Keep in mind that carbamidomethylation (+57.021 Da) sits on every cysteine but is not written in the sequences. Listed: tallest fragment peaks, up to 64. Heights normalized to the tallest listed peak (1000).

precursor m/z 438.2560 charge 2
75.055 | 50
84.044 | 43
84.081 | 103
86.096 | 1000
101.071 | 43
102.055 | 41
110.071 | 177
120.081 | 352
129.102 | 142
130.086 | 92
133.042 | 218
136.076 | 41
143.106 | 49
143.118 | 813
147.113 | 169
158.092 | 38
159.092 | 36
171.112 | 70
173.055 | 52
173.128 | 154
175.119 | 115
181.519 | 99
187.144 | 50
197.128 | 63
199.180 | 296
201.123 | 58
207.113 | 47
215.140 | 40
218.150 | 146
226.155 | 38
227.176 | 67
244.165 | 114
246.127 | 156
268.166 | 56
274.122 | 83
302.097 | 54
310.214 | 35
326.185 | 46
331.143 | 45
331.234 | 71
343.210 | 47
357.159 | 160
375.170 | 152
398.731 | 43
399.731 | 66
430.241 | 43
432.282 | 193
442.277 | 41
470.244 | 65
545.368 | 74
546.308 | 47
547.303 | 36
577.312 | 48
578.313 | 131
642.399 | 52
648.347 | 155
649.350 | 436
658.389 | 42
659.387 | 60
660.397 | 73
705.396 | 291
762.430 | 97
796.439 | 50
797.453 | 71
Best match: GICITLAK
ID confidence: confident, 99%
Modified residues: only the fixed ones
Formula: C38H70N10O11S
Protein: DEAD/DEAH box helicase domain-containing protein (TGME49_309570, A0A125YHN4)
Residues: 482-489
Organism: Toxoplasma gondii
Order not shown by the fragments: G1-I2
Ions assigned:
75.055 | 50 none
84.044 | 43 none
84.081 | 103 imm K-NH3
86.096 | 1000 imm L/I
101.071 | 43 none
102.055 | 41 none
110.071 | 177 none
120.081 | 352 none
129.102 | 142 y1-H2O
130.086 | 92 y1-NH3
133.042 | 218 imm C(cam)
136.076 | 41 none
143.106 | 49 none
143.118 | 813 a2
147.113 | 169 y1
158.092 | 38 none
159.092 | 36 none
171.112 | 70 b2
173.055 | 52 none
173.128 | 154 none
175.119 | 115 none
181.519 | 99 none
187.144 | 50 none
197.128 | 63 none
199.180 | 296 none
201.123 | 58 y2-NH3
207.113 | 47 none
215.140 | 40 none
218.150 | 146 y2
226.155 | 38 none
227.176 | 67 none
244.165 | 114 none
246.127 | 156 none
268.166 | 56 none
274.122 | 83 none
302.097 | 54 none
310.214 | 35 none
326.185 | 46 none
331.143 | 45 b3
331.234 | 71 y3
343.210 | 47 none
357.159 | 160 CIT-H2O internal
375.170 | 152 CIT internal
398.731 | 43 none
399.731 | 66 none
430.241 | 43 none
432.282 | 193 y4
442.277 | 41 none
470.244 | 65 none
545.368 | 74 y5
546.308 | 47 none
547.303 | 36 none
577.312 | 48 none
578.313 | 131 none
642.399 | 52 none
648.347 | 155 none
649.350 | 436 none
658.389 | 42 none
659.387 | 60 none
660.397 | 73 none
705.396 | 291 y6
762.430 | 97 none
796.439 | 50 none
797.453 | 71 none
Probable co-eluting peptide: LLAFSPAR [z=2] - y1 175.119; b2 227.176; y3 343.210; y4 430.241; y5 577.312; y6 648.347

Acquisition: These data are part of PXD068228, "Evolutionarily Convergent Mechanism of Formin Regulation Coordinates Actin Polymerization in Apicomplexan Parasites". The biological source of the sample is Toxoplasma gondii ME49. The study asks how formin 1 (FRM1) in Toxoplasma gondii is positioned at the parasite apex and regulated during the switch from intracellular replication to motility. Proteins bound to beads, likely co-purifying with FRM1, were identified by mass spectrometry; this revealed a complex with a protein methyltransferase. Experimental condition: strain: ME49; extract: in-gel tryptic digest. Cleavage enzyme: trypsin. Recorded on Orbitrap Eclipse.